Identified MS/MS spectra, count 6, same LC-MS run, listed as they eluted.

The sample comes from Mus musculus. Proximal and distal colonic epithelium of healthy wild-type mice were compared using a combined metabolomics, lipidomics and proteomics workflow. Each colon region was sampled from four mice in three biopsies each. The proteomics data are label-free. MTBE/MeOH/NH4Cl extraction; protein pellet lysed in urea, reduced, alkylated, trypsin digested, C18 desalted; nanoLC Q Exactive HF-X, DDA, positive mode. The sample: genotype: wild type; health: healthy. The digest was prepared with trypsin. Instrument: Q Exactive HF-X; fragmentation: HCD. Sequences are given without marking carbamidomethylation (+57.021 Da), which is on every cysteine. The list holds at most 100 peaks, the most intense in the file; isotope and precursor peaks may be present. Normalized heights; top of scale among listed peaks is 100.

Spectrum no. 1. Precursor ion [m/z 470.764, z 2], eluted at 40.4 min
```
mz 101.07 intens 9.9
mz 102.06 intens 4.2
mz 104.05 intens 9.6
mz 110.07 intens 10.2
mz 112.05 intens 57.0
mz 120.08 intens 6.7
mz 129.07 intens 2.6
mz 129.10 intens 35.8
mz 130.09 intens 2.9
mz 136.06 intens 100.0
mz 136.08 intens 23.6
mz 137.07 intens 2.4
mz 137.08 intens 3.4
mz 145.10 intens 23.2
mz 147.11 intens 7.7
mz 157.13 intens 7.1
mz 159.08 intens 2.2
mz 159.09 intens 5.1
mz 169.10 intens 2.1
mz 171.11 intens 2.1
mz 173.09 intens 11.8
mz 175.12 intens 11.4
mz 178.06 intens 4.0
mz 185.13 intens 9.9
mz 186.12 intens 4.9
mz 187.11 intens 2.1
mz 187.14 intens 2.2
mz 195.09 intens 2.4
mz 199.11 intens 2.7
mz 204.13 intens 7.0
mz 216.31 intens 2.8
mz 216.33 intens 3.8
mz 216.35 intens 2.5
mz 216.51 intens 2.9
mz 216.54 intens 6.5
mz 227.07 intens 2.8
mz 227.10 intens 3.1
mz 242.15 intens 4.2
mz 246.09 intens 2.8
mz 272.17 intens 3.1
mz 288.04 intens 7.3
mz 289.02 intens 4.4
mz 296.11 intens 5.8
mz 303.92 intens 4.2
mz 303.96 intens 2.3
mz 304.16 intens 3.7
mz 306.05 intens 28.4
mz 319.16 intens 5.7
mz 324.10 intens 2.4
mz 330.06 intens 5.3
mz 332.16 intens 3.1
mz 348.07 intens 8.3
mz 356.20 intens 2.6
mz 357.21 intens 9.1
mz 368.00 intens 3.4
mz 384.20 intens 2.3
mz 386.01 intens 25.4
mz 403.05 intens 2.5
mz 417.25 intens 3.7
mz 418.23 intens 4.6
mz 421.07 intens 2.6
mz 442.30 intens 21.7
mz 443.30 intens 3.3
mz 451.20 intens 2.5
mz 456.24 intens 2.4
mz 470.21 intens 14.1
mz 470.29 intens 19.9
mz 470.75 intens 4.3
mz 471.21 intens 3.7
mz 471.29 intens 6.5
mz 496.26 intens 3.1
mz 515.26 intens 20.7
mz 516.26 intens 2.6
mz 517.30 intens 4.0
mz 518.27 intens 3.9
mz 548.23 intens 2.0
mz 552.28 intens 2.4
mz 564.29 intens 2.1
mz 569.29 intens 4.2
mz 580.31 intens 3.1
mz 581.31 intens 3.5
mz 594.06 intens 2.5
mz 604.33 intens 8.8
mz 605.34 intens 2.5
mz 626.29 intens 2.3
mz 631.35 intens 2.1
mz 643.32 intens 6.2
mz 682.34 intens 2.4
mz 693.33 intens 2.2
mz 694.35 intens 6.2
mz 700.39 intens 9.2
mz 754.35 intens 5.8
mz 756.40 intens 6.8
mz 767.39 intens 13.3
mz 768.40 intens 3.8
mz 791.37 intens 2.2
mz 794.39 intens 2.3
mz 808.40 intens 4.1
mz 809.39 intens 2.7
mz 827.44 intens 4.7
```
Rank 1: IAIQPNER (90%)
Modifications: none
Matched intensity: 12%
Bond coverage: 6 of 7
Protein match: Rho GTPase-activating protein 27 (Arhgap27, A2AB59)
Protein positions: 27-34
Taxon: Mus musculus
Matched peaks: 101.07 [Imm-Q], 102.06 [Imm-E], 157.13 [a2], 175.12 [y1], 185.13 [b2], 304.16 [y2], 515.26 [y4], 516.26 [y4 iso1], 626.29 [y5-NH3], 643.32 [y5], 756.40 [y6], 827.44 [y7]

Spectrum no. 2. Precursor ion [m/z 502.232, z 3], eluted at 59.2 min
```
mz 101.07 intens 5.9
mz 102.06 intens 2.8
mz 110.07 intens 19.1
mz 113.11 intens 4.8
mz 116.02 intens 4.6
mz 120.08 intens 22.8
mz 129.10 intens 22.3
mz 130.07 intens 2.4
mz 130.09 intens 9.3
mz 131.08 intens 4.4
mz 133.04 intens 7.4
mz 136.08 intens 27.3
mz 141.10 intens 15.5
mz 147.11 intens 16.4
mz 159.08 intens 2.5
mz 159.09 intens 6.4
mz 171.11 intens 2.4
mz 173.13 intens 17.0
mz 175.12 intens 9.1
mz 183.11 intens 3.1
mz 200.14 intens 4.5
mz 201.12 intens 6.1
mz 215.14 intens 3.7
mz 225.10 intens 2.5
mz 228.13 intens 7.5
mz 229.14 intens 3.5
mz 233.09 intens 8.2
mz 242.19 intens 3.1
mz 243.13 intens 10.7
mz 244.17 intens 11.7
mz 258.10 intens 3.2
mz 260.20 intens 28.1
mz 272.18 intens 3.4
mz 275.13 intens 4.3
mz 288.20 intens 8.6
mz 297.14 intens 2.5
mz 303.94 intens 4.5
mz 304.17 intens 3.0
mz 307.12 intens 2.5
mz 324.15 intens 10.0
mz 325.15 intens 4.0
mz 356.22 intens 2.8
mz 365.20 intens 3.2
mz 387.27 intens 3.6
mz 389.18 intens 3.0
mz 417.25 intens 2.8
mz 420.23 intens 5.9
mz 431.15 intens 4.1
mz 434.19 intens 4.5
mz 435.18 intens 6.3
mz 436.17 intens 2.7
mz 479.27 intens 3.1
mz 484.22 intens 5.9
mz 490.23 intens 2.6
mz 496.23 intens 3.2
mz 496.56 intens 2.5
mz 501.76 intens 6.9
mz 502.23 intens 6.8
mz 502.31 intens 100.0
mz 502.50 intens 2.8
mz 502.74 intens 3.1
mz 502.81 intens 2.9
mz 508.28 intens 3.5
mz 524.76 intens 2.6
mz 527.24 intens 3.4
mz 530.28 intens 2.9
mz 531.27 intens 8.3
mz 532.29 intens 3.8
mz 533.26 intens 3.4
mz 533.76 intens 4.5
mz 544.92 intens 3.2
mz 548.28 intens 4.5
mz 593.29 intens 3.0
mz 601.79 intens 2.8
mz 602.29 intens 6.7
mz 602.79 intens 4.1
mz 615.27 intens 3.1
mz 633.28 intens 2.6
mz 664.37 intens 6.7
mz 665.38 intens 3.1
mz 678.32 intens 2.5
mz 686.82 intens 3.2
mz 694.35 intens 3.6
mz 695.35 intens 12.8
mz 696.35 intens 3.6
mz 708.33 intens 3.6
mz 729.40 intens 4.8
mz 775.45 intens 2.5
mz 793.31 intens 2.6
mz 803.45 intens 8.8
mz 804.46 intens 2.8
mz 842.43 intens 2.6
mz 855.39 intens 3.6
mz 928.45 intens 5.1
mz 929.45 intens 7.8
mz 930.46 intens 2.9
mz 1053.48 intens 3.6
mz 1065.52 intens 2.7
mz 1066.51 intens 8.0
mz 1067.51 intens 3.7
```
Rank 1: QWHPTCFQCIK (99%)
Modifications: only the fixed ones
Matched intensity: 32%
Bond coverage: 8 of 10
Protein match: LIM and cysteine-rich domains protein 1 (Lmcd1, Q8VEE1)
Protein positions: 267-277
Taxon: Mus musculus
Matched peaks: 101.07 [a1], 110.07 [Imm-H], 120.08 [Imm-F], 129.10 [y1-H2O], 130.09 [y1-NH3], 133.04 [Imm-C(cam)], 147.11 [y1], 159.09 [Imm-W], 242.19 [y2-H2O], 260.20 [y2], 275.13 [b4^2], 297.14 [b2-H2O], 420.23 [y3], 434.19 [b3-H2O], 435.18 [b3-NH3], 496.23 [precursor-H2O^3], 496.56 [precursor-H2O^3 iso1], 502.23 [precursor^3], 527.24 [y8^2], 530.28 [y4-H2O], 548.28 [y4], 633.28 [b5-NH3], 678.32 [y5-NH3], 695.35 [y5], 696.35 [y5 iso1], 793.31 [b6-NH3], 855.39 [y6], 1053.48 [y8]

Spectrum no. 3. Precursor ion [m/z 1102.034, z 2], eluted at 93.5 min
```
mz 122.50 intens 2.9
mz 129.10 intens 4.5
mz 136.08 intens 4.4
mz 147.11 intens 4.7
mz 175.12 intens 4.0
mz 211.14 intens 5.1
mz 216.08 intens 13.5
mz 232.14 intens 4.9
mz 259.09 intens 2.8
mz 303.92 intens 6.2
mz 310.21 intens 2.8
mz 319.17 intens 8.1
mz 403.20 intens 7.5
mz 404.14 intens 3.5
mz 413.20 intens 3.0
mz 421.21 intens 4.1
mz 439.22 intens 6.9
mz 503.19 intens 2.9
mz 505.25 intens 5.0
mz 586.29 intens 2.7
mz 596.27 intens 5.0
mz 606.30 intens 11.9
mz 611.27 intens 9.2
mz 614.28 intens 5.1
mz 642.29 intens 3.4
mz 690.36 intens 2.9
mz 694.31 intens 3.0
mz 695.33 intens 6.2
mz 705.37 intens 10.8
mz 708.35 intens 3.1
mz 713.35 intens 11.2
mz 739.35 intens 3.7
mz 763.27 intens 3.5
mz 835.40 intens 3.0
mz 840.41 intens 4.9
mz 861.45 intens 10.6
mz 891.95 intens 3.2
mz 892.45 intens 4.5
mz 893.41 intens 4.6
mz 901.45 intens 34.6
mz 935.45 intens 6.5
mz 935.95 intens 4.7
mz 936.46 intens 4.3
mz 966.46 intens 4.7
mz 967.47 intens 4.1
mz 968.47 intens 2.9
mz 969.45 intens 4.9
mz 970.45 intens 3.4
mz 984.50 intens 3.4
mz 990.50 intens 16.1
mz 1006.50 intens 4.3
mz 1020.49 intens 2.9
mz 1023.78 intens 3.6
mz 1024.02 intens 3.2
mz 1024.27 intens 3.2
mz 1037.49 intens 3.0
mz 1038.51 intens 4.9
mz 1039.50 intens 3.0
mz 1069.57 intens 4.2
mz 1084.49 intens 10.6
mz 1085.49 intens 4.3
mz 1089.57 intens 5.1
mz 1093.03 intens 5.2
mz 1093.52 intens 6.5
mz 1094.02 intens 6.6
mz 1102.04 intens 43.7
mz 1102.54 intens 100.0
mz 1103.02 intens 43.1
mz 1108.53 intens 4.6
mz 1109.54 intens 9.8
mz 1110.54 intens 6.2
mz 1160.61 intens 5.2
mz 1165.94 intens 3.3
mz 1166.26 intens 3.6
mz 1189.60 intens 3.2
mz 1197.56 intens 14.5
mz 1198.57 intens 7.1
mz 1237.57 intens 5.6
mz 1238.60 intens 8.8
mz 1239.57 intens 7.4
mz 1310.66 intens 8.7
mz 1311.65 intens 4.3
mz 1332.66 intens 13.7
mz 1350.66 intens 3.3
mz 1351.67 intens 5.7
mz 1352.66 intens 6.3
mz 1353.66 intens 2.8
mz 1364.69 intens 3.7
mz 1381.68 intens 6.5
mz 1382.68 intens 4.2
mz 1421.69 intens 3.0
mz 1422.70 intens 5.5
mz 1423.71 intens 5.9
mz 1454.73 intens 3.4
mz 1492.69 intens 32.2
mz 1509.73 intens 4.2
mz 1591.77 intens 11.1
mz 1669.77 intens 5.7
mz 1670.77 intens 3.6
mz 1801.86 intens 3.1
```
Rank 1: YGISLCQAILDETKGDYEK (99%)
Modifications: only the fixed ones
Matched intensity: 27%
Bond coverage: 15 of 18
Protein match: Annexin A1 (Anxa1, P10107)
Protein positions: 319-337
Taxon: Mus musculus
Matched peaks: 129.10 [y1-H2O], 136.08 [Imm-Y], 147.11 [y1], 403.20 [b4-H2O], 421.21 [b4], 439.22 [y3], 611.27 [y5], 694.31 [b6], 739.35 [y6], 835.40 [y14^2], 840.41 [y7], 891.95 [y15^2], 892.45 [y15^2 iso1], 893.41 [b8], 935.45 [y16^2], 935.95 [y16^2 iso1], 936.46 [y16^2 iso2], 969.45 [y8], 970.45 [y8 iso1], 1006.50 [b9], 1020.49 [y18^2], 1084.49 [y9], 1085.49 [y9 iso1], 1093.03 [precursor-H2O^2], 1093.52 [precursor-NH3^2], 1094.02 [precursor-NH3^2 iso1], 1197.56 [y10], 1310.66 [y11], 1381.68 [y12], 1382.68 [y12 iso1], 1492.69 [y13-NH3], 1509.73 [y13], 1669.77 [y14], 1670.77 [y14 iso1]
Probably co-isolated: GDSGSPLVCGDAVEGVVTWGSR, charge 2, m/z 1103.02; its peaks: 175.12 [y1], 319.17 [y3], 404.14 [b5], 505.25 [y4], 606.30 [y5], 614.28 [b7], 705.37 [y6], 713.35 [b8], 861.45 [y8], 990.50 [y9], 1089.57 [y10], 1160.61 [y11], 1332.66 [y13]

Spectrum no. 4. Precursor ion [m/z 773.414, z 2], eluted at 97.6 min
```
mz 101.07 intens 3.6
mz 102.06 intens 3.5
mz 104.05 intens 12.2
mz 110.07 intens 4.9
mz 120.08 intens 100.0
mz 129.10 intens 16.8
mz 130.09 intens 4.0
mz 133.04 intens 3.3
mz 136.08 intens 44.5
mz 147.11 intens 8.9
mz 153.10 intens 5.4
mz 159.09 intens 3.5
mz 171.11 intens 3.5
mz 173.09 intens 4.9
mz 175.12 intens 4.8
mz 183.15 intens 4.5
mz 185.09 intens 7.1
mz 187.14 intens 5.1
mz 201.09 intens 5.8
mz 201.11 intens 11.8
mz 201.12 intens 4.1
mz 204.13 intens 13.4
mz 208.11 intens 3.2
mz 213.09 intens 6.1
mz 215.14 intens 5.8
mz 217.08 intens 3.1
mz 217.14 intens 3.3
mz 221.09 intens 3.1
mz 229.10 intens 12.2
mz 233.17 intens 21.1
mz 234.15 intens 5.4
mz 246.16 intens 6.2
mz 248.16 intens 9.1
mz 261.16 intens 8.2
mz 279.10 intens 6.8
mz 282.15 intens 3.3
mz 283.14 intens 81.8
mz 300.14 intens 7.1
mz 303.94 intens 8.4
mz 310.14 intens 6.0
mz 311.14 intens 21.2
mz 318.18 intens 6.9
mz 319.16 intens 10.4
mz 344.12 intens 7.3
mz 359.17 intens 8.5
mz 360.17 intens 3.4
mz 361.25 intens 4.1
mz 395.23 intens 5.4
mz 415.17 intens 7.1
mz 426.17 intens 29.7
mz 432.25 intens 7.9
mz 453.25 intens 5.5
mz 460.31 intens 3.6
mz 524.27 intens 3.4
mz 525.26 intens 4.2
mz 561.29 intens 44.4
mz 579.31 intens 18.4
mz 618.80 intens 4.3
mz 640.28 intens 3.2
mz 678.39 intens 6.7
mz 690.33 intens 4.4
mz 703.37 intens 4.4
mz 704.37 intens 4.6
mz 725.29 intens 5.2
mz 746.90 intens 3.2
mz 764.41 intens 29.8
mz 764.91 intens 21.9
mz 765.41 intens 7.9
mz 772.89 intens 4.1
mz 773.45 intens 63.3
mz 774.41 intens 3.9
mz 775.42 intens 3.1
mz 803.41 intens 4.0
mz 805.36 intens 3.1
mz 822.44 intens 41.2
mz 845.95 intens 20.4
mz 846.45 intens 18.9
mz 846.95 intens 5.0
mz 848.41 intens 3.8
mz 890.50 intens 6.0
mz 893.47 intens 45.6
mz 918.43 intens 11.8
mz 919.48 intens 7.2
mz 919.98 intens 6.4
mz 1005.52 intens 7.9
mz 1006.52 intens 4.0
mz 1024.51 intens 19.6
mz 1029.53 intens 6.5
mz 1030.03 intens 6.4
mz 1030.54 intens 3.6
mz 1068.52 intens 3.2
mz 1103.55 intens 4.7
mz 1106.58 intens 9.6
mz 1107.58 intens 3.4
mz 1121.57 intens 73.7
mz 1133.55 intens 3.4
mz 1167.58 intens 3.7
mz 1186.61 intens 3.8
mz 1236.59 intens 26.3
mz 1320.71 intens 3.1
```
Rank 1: QPTLTDGMLEVITK (90%)
Modifications: none
Matched intensity: 14%
Bond coverage: 8 of 13
Protein match: Tetratricopeptide repeat protein 39A (Ttc39a, A2ACP1)
Protein positions: 438-451
Taxon: Mus musculus
Matched peaks: 101.07 [a1], 102.06 [Imm-E], 104.05 [Imm-M], 129.10 [y1-H2O], 130.09 [y1-NH3], 147.11 [y1], 208.11 [b2-H2O], 248.16 [y2], 310.14 [b3-NH3], 361.25 [y3], 460.31 [y4], 524.27 [b5-NH3], 764.41 [precursor-H2O^2], 764.91 [precursor-H2O^2 iso1], 890.50 [y8], 1005.52 [y9], 1006.52 [y9 iso1], 1106.58 [y10], 1107.58 [y10 iso1], 1167.58 [b11-H2O], 1320.71 [y12]
Probably co-isolated: FYDPMAGSVFLDGK, charge 2, m/z 773.87; its peaks: 204.13 [y2], 311.14 [b2], 319.16 [y3], 426.17 [b3], 432.25 [y4], 579.31 [y5], 678.39 [y6], 725.29 [b6], 765.41 [y7], 822.44 [y8], 893.47 [y9], 1024.51 [y10], 1121.57 [y11], 1236.59 [y12]

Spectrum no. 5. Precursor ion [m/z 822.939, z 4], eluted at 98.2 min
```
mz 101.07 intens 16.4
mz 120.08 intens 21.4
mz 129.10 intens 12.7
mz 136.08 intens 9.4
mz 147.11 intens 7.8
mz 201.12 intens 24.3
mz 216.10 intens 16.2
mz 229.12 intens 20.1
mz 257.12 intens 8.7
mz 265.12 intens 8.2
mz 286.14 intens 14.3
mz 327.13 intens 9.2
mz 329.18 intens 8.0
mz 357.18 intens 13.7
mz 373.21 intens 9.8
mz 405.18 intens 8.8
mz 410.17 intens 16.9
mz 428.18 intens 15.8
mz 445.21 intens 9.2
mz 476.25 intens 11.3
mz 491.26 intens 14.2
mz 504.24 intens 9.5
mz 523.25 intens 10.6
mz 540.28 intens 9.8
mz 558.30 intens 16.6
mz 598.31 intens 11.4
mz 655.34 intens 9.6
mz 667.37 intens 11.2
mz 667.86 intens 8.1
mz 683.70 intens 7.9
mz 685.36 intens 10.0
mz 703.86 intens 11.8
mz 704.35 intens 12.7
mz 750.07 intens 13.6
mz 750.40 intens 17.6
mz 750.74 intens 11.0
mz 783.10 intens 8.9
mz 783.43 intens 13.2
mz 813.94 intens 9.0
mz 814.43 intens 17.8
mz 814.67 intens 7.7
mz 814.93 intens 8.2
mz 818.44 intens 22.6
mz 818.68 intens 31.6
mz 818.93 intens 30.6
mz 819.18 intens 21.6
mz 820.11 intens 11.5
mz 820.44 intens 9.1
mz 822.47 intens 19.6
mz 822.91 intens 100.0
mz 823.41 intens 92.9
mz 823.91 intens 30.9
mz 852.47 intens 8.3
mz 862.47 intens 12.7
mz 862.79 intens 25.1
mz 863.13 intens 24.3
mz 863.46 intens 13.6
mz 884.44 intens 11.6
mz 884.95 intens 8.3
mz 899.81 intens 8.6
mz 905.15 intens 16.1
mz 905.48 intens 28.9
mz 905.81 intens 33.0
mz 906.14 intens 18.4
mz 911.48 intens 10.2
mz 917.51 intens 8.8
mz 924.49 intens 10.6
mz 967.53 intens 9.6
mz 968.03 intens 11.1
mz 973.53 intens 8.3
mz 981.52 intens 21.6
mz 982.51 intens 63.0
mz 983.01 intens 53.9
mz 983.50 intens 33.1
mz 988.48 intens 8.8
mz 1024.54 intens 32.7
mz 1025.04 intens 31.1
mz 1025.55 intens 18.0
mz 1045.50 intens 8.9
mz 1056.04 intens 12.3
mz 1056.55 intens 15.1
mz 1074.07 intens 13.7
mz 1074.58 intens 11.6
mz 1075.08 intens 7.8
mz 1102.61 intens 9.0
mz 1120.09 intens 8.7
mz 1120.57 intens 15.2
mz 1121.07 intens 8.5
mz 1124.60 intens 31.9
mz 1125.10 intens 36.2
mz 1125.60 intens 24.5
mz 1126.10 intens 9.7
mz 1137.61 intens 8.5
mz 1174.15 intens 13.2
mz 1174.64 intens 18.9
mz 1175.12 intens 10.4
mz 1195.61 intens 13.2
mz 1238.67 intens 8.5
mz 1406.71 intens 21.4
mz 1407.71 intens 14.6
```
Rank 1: QSQTLQQQVTVNTEELKGFEVQVTELRR (90%)
Modifications: none
Matched intensity: 35%
Bond coverage: 10 of 27
Protein match: Keratin, type I cytoskeletal 20 (Krt20, Q9D312)
Protein positions: 271-298
Taxon: Mus musculus
Matched peaks: 101.07 [a1], 120.08 [Imm-F], 216.10 [b2], 327.13 [b3-NH3], 329.18 [y5-NH3^2], 357.18 [int(EVQ)], 428.18 [b4-NH3], 445.21 [b4], 504.24 [int(FEVQ)], 540.28 [b5-H2O], 558.30 [b5], 667.37 [y11^2], 667.86 [y11^2 iso1], 750.07 [y19^3], 750.40 [y19^3 iso1], 750.74 [y19^3 iso2], 783.10 [y20^3], 783.43 [y20^3 iso1], 818.44 [precursor-H2O^4], 818.68 [precursor-NH3^4], 818.93 [precursor-NH3^4 iso1], 819.18 [precursor-NH3^4 iso2], 852.47 [y14^2], 967.53 [y16^2], 968.03 [y16^2 iso1], 1024.54 [y17^2], 1025.04 [y17^2 iso1], 1025.55 [y17^2 iso2], 1074.07 [y18^2], 1074.58 [y18^2 iso1], 1075.08 [y18^2 iso2], 1124.60 [y19^2], 1125.10 [y19^2 iso1], 1125.60 [y19^2 iso2], 1126.10 [y19^2 iso3], 1174.15 [y20^2], 1174.64 [y20^2 iso1]

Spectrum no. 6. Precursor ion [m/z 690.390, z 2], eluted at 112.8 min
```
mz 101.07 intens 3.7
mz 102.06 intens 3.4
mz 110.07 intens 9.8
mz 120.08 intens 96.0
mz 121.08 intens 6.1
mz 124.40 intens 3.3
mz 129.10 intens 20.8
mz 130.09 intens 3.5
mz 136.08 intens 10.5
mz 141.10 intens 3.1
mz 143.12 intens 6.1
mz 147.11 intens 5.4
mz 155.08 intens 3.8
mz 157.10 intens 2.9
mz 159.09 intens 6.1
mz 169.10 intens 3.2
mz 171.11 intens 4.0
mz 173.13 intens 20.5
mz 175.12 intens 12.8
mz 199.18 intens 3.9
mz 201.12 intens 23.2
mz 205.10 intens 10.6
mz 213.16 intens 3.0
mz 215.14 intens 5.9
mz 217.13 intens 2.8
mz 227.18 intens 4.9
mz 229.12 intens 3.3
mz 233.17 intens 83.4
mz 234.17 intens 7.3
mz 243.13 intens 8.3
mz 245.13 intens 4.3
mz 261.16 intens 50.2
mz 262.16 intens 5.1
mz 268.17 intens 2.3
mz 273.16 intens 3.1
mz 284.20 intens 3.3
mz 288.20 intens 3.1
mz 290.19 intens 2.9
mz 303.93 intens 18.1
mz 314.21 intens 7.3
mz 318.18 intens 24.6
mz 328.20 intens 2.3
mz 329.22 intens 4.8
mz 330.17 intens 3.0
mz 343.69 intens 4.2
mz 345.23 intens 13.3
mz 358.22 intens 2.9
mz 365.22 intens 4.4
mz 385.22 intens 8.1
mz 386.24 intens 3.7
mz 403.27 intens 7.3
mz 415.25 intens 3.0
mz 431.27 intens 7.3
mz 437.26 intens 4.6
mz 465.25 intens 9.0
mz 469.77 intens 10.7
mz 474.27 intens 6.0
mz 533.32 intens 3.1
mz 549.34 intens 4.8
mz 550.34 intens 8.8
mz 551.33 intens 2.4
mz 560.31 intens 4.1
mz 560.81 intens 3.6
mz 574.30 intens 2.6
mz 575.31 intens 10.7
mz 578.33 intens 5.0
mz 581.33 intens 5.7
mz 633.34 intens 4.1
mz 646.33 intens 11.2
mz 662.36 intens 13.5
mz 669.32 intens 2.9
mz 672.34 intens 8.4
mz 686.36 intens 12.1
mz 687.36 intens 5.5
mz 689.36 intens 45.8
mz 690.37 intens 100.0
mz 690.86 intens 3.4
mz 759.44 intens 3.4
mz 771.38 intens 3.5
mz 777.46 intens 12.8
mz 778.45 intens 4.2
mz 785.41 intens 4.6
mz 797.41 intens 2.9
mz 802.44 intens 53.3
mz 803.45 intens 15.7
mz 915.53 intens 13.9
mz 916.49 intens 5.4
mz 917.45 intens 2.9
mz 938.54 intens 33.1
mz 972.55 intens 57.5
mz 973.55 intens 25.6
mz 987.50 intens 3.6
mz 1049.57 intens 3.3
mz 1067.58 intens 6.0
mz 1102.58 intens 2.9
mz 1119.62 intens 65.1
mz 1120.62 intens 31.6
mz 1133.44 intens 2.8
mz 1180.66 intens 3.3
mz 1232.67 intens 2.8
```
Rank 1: FLFGLLNTEGLR (99%)
Modifications: none
Matched intensity: 55%
Bond coverage: 9 of 11
Protein match: NACHT, LRR and PYD domains-containing protein 6 (Nlrp6, Q91WS2)
Protein positions: 544-555
Taxon: Mus musculus
Matched peaks: 102.06 [Imm-E], 120.08 [Imm-F], 121.08 [Imm-F iso1], 143.12 [int(GL-CO)], 171.11 [int(GL)], 175.12 [y1], 199.18 [int(LL-CO)], 205.10 [int(FG)], 227.18 [int(LL)], 233.17 [a2], 234.17 [a2 iso1], 261.16 [b2], 262.16 [b2 iso1], 284.20 [int(GLL)], 288.20 [y2], 318.18 [int(LFG)], 328.20 [y3-NH3], 345.23 [y3], 431.27 [int(LFGL)], 437.26 [a4], 465.25 [b4], 474.27 [y4], 550.34 [a5], 560.31 [y10^2], 560.81 [y10^2 iso1], 575.31 [y5], 578.33 [b5], 785.41 [y7-NH3], 802.44 [y7], 803.45 [y7 iso1], 915.53 [y8], 972.55 [y9], 973.55 [y9 iso1], 1119.62 [y10], 1120.62 [y10 iso1]
Probably co-isolated: SLLEPFIYLASK, charge 2, m/z 690.89; its peaks: 147.11 [y1], 201.12 [b2], 314.21 [b3], 581.33 [y5], 938.54 [y8], 1067.58 [y9], 1180.66 [y10]